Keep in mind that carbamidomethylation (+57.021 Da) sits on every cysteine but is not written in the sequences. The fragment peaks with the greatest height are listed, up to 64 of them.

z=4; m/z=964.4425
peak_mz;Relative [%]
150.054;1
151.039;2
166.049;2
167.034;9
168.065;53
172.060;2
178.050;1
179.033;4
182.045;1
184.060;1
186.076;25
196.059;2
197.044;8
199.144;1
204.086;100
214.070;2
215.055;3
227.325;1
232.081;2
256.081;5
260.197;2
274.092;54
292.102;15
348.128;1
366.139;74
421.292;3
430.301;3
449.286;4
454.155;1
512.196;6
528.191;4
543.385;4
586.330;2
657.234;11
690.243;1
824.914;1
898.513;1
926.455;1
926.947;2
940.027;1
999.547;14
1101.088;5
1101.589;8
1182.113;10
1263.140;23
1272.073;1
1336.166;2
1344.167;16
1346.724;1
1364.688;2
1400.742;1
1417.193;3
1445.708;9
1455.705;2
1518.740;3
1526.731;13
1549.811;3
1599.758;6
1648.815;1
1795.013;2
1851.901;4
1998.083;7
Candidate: VVLHPN[+2059.7349]YSQVDIGLIK
Probability correct: 90%
Modifications: an N-glycan of composition HexNAc4Hex5Fuc1NeuAc1 on N6; Error: +0.5 ppm; Bonds covered: 5 of 15; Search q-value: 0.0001; Precursor neutral mass: 3853.741 Da; Stretches of unproven order: L3-H4, P5-D11, G13-L14, I15-K16
Peak assignments: oxonium HexNAc-2H2O (168.07), oxonium HexNAc-H2O (186.08), b2 (199.14), oxonium HexNAc (204.09), y2 (260.20), oxonium NeuAc-H2O (274.09), oxonium NeuAc (292.10), oxonium HexHexNAc (366.14), a4 (421.29), y4 (430.30), b4 (449.29), oxonium HexHexNAcFuc (512.20), oxonium Hex2HexNAc (528.19), y5 (543.39), oxonium HexHexNAcNeuAc (657.23), Y1²⁺ (999.55), Y2²⁺ (1101.09), Y2²⁺ iso1 (1101.59), Y3²⁺ (1182.11), Y4²⁺ (1263.14), Y5²⁺ (1344.17), y12 (1346.72), Y0 (1795.01), Y1 (1998.08)

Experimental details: Recorded for this sample: material: plasma. Digestion protease: trypsin. Frag. method: HCD.